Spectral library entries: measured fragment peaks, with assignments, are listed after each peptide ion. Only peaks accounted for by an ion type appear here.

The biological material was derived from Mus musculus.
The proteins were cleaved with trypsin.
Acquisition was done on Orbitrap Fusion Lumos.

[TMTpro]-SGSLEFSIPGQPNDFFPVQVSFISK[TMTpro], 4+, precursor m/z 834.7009
mz=120.08 | i=442 | assignment=imm(F)
mz=155.08 | i=45 | assignment=int PG
mz=169.13 | i=81 | assignment=int PV-CO
mz=197.13 | i=67 | assignment=int PV
mz=207.11 | i=47 | assignment=int FS-CO
mz=212.10 | i=56 | assignment=int PN
mz=217.10 | i=91 | assignment=int FS-H2O
mz=235.11 | i=41 | assignment=int FS
mz=283.14 | i=314 | assignment=int PGQ
mz=305.21 | i=74 | assignment=whole tag
mz=325.19 | i=276 | assignment=int PVQ
mz=327.13 | i=323 | assignment=int PND
mz=392.25 | i=63 | assignment=b1+
mz=424.25 | i=60 | assignment=int PVQV
mz=451.32 | i=438 | assignment=y1+
mz=474.20 | i=151 | assignment=int PNDF
mz=494.23 | i=53 | assignment=int PGQPN
mz=518.29 | i=81 | assignment=b3-H2O+
mz=536.30 | i=300 | assignment=b3+
mz=538.35 | i=999 | assignment=y2+
mz=609.26 | i=121 | assignment=int PGQPND
mz=621.27 | i=171 | assignment=int PNDFF
mz=621.39 | i=75 | assignment=a4+
mz=631.37 | i=58 | assignment=b4-H2O+
mz=649.38 | i=471 | assignment=b4+
mz=651.43 | i=432 | assignment=y3+
mz=750.43 | i=58 | assignment=a5+
mz=778.43 | i=991 | assignment=b5+
mz=798.50 | i=232 | assignment=y4+
mz=885.53 | i=382 | assignment=y5+
mz=897.50 | i=57 | assignment=a6+
mz=925.49 | i=322 | assignment=b6+
mz=984.53 | i=80 | assignment=a7+
mz=984.60 | i=133 | assignment=y6+
mz=994.51 | i=943 | assignment=b7-H2O+
mz=1012.52 | i=713 | assignment=b7+
mz=1097.61 | i=107 | assignment=a8+
mz=1107.60 | i=374 | assignment=b8-H2O+
mz=1112.66 | i=61 | assignment=y7+
mz=1125.61 | i=246 | assignment=b8+
mz=1308.78 | i=228 | assignment=y9+
mz=1455.85 | i=45 | assignment=y10+
Reliability: confident

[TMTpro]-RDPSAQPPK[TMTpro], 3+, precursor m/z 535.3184
mz=274.69 | i=51 | assignment=y2++
mz=288.67 | i=63 | assignment=b2++
mz=305.21 | i=209 | assignment=whole tag
mz=451.32 | i=364 | assignment=y1+
mz=480.26 | i=112 | assignment=b6++
mz=528.79 | i=39 | assignment=b7++
mz=548.37 | i=999 | assignment=y2+
mz=559.32 | i=75 | assignment=b2-NH3+
mz=576.34 | i=56 | assignment=b2+
mz=645.42 | i=153 | assignment=y3+
mz=803.47 | i=98 | assignment=a5+
mz=814.44 | i=28 | assignment=b5-NH3+
mz=831.46 | i=62 | assignment=b5+
mz=913.53 | i=218 | assignment=y6-H2O+
mz=931.53 | i=155 | assignment=a6+
mz=959.52 | i=122 | assignment=b6+
Reliability: confident